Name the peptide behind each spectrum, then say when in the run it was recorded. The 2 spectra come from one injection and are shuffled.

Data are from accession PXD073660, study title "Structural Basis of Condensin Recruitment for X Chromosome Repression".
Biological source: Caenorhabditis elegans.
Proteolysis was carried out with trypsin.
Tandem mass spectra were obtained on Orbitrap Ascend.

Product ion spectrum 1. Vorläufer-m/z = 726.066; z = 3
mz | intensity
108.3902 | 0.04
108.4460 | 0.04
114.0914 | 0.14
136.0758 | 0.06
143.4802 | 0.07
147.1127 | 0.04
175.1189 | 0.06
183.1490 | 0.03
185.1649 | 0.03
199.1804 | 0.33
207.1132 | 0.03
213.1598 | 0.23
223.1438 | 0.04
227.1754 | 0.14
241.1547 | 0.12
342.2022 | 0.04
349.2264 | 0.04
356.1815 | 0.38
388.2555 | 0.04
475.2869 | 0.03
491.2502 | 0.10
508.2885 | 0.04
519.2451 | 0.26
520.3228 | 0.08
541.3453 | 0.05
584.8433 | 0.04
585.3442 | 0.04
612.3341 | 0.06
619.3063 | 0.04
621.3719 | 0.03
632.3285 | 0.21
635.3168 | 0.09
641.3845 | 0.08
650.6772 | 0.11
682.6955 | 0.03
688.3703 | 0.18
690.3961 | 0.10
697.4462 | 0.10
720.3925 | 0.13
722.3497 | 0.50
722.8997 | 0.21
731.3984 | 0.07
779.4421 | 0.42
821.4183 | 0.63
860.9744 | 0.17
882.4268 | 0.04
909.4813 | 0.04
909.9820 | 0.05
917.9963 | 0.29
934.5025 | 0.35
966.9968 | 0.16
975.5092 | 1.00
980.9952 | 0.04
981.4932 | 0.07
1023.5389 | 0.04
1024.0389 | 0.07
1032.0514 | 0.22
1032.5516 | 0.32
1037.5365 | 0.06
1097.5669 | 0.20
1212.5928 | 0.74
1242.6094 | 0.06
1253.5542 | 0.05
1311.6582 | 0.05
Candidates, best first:
* ILDNYLM[Dioxidation]LEVKDRPVIGR (90%)
Matched peaks:
- imm Y, 136.0758
- y1, 175.1189
- a2, 199.1804
- b2, 227.1754
- b3, 342.2022
- y6²⁺, 349.2264
- int(LM[Dioxidation]LE), 519.2451
- y9²⁺, 520.3228
- y5, 541.3453
- y10²⁺, 584.8433
- y10²⁺+i, 585.3442
- y15³⁺, 612.3341
- b5, 619.3063
- y11²⁺, 641.3845
- y16³⁺, 650.6772
- y17³⁺, 688.3703
- y6, 697.4462
- precursor-NH3³⁺, 720.3925
- y12²⁺, 722.8997
- y13²⁺, 779.4421
- y14²⁺, 860.9744
- y15-NH3²⁺, 909.4813
- y15-NH3²⁺+i, 909.9820
- y15²⁺, 917.9963
- y16-NH3²⁺, 966.9968
- y16²⁺, 975.5092
- y17-NH3²⁺, 1023.5389
- y17-NH3²⁺+i, 1024.0389
- y17²⁺, 1032.0514
- y17²⁺+i, 1032.5516
Recorded at 55.7 min

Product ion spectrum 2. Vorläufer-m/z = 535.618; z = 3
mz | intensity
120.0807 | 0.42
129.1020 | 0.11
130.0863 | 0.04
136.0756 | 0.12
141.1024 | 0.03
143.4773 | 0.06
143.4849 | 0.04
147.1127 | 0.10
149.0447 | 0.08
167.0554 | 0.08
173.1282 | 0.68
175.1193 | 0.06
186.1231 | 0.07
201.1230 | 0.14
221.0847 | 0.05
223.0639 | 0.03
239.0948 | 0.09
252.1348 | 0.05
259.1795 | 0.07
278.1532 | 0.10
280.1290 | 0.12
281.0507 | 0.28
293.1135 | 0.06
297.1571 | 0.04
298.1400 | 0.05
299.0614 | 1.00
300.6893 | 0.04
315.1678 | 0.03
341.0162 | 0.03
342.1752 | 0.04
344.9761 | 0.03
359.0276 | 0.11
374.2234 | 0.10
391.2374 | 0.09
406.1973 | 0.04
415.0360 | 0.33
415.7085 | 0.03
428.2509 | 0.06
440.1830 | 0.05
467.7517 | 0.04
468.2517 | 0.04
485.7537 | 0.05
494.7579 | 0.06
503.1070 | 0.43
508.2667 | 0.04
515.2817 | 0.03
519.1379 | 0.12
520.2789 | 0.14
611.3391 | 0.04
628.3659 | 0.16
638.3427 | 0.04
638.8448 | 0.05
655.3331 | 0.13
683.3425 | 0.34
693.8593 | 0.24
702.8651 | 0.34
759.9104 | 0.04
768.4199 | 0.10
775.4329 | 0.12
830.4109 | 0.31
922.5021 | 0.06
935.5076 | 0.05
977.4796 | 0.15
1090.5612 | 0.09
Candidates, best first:
* SIEK[Carbamidomethyl]LFFYEIMK (85%)
Matched peaks:
- imm F, 120.0807
- y1-H2O, 129.1020
- y1-NH3, 130.0863
- imm Y, 136.0756
- y1, 147.1127
- a2, 173.1282
- b2, 201.1230
- y2, 278.1532
- int(YE), 293.1135
- int(EK[Carbamidomethyl]-H2O), 297.1571
- int(EK[Carbamidomethyl]), 315.1678
- y5²⁺, 342.1752
- y3, 391.2374
- int(YEI), 406.1973
- y6²⁺, 415.7085
- int(IEK[Carbamidomethyl]), 428.2509
- int(FYE), 440.1830
- b4, 515.2817
- y4, 520.2789
- b5-NH3, 611.3391
- b5, 628.3659
- y9²⁺, 638.3427
- y9²⁺+i, 638.8448
- y5, 683.3425
- y10-H2O²⁺, 693.8593
- y10²⁺, 702.8651
- b6, 775.4329
- y6, 830.4109
- b7, 922.5021
- y7, 977.4796
- y8, 1090.5612
Recorded at 61.4 min